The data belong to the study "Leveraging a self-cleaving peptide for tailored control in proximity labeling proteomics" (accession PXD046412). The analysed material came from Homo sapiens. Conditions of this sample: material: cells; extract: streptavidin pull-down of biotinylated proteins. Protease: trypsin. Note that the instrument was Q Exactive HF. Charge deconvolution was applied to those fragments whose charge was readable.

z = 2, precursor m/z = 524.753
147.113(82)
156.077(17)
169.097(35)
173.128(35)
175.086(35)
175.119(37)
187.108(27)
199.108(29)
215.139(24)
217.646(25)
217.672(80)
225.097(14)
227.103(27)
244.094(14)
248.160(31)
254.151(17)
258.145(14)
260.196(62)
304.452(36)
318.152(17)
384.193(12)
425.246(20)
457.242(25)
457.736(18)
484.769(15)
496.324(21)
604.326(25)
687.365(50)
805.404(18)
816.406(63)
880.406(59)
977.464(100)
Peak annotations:
147.113,y1
169.097,b2
260.196,y2
604.326,y5
687.365,y6-CH4SO
816.406,y7-CH4SO
880.406,y7
977.464,y8
Candidate sequences:
  APEM(+15.99)TNELK (firm)
Elemental formula: C43H73N11O17S
Intensity explained: 44%
Bonds covered: 5 of 8
Measured neutral mass: 1047.491 Da
Residues the ladder does not order: E3-M4, T5-E7